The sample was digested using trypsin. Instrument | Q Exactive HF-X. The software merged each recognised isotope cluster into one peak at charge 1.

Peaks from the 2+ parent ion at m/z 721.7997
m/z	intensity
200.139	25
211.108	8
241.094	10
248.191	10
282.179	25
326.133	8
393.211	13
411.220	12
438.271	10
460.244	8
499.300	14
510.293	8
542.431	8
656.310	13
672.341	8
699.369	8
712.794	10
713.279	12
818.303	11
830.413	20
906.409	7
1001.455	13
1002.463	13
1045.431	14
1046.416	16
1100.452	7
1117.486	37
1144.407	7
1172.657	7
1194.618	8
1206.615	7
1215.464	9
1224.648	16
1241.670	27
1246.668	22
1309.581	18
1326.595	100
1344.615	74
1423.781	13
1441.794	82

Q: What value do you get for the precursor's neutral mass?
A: 1441.585 Da, where the mass equals 2 times (m/z − 1.00728).

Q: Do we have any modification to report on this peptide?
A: Yes, specifically phosphorylation on S7 and a SILAC label on K12.

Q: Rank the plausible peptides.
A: QVDGDNS[Phospho]HVEMK[Label:2H(4)], probability 0.99

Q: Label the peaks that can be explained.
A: y10-98 (1117.49), a2 (200.14), y2 (282.18), y7-98 (830.41), y9-98 (1002.46), y3-18 (393.21), y3 (411.22), precursor-17(2+) (713.28), precursor-18(2+) (712.79), y10 (1215.46), y4 (510.29), b2-17 (211.11), b3-17 (326.13), b10-17 (1144.41), y9 (1100.45)

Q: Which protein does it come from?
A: Transferrin receptor protein 1 (TFRC, P02786), residues 28 to 39.